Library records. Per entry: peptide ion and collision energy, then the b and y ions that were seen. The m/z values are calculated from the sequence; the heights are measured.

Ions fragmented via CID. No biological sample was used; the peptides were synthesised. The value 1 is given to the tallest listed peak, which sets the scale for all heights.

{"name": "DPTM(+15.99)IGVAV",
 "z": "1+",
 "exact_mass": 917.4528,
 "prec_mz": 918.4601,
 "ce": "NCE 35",
 "mzs": [803.433,801.381,730.344,706.380,631.276,605.333,574.254,461.170,458.297,345.213,314.135,288.192],
 "intensities": [0.031,0.788,1.000,0.024,0.101,0.022,0.150,0.056,0.012,0.001,0.003,0.001],
 "assignment": ["y8","b8","b7","y7","b6","y6","b5","b4","y5","y4","b3","y3"]}

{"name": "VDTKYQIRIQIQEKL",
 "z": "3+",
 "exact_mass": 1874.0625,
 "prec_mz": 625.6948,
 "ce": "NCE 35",
 "mzs": [1615.880,1486.838,1358.779,1245.695,1117.636,1027.626,1004.552,888.504,872.491,871.525,848.451,830.991,808.444,780.467,758.441,743.922,735.367,716.420,679.893,634.888,630.382,607.309,570.859,559.322,517.298,514.317,444.245,436.266,389.239,368.187,316.150,315.695,304.158,260.197,259.153,215.103,195.123],
 "intensities": [0.002,0.001,0.003,0.010,0.016,0.006,0.027,0.128,0.287,0.047,0.034,0.409,0.658,0.286,0.045,0.294,0.114,1.000,0.109,0.078,0.013,0.372,0.107,0.059,0.059,0.058,0.030,0.005,0.035,0.043,0.022,0.010,0.006,0.063,0.007,0.030,0.004],
 "assignment": ["b13","b12","b11","b10","b9","y8","b8","y14^2","b14^2","y7","b7","y13^2","b13^2","y12^2","y6","b12^2","b6","y11^2","b11^2","y10^2","y5","b5","y9^2","b9^2","y4","y8^2","b4","y7^2","y3","b6^2","b3","y5^2","b5^2","y2","y4^2","b2","y3^2"]}

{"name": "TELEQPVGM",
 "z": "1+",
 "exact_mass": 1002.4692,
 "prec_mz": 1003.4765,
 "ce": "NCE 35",
 "mzs": [902.429,854.425,797.404,773.386,698.336,660.302,601.283,531.260,473.224,403.201,344.182,306.148],
 "intensities": [0.004,0.577,0.892,0.170,0.073,0.082,0.583,0.260,0.148,1.000,0.081,0.015],
 "assignment": ["y8","b8","b7","y7","b6","y6","b5","y5","b4","y4","b3","y3"]}

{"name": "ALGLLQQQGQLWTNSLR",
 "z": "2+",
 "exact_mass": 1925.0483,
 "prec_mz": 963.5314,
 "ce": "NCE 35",
 "mzs": [1751.944,1741.934,1684.913,1638.860,1571.829,1551.828,1458.745,1437.785,1336.737,1330.686,1202.628,1150.658,1074.569,1037.574,1017.548,909.515,889.489,871.471,852.494,842.960,786.418,776.405,729.876,724.435,665.847,601.817,596.377,590.326,509.277,489.278,468.318,375.235,355.234,288.203],
 "intensities": [0.060,0.004,0.003,0.024,0.106,0.085,0.352,0.137,0.442,0.423,0.500,0.489,0.880,0.235,0.164,0.081,0.502,0.470,0.357,0.071,0.200,1.000,0.074,0.164,0.019,0.008,0.120,0.894,0.007,0.257,0.110,0.095,0.080,0.012],
 "assignment": ["b16","y15","y14","b15","y13","b14","y12","b13","b12","y11","y10","b11","y9","b10","y8","b9","y7","y15^2","b8","y14^2","y13^2","y6","y12^2","b7","y11^2","y10^2","b6","y5","y8^2","y4","b5","y3","b4","y2"]}

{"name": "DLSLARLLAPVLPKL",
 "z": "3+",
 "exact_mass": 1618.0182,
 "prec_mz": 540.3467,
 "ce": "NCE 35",
 "mzs": [1149.699,963.660,953.578,882.541,850.576,769.457,752.503,744.469,737.492,695.961,680.422,666.455,656.373,652.445,631.895,595.903,575.353,569.402,560.384,525.819,500.271,482.334,477.293,470.334,429.234,425.792,385.232,369.250,357.250,333.731,316.150,285.205,260.197,229.118,179.128],
 "intensities": [0.003,0.008,0.393,0.150,0.133,0.085,0.036,0.098,0.542,0.483,0.095,0.602,0.051,0.166,0.076,0.331,0.006,0.092,0.024,0.986,0.187,0.221,0.574,0.248,0.124,0.278,0.053,0.292,0.100,1.000,0.083,0.058,0.027,0.200,0.004],
 "assignment": ["b11","y9","b9","b8","y8","b7","y14^2","b14^2","y7","y13^2","b13^2","y6","b6","y12^2","b12^2","y11^2","b11^2","y5","y10^2","b10^2","b5","y9^2","b9^2","y4","b4","y8^2","b7^2","y7^2","y3","y6^2","b3","y5^2","y2","b2","y3^2"]}

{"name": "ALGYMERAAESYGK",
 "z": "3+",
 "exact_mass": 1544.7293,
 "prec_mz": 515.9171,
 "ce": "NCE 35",
 "mzs": [1141.531,963.472,892.435,881.448,821.397,737.853,725.346,700.319,681.311,671.808,665.296,654.309,652.801,590.277,583.272,571.269,546.761,536.254,505.749,482.239,454.230,446.721,441.227,411.202,405.213,367.198,363.177,327.658,292.140,242.150,204.134,185.128,147.113],
 "intensities": [0.001,0.001,0.001,0.001,0.001,0.017,0.004,0.001,1.000,0.001,0.002,0.010,0.031,0.001,0.011,0.061,0.002,0.003,0.019,0.007,0.010,0.005,0.004,0.004,0.008,0.002,0.001,0.001,0.001,0.007,0.001,0.036,0.001],
 "assignment": ["y10","b9","b8","y8","b7","y13^2","y7","b13^2","y12^2","b12^2","b6","y6","y11^2","b11^2","y5","y10^2","b10^2","b5","y9^2","b9^2","y4","b8^2","y8^2","b7^2","b4","y3","y7^2","y6^2","y5^2","b3","y2","b2","y1"]}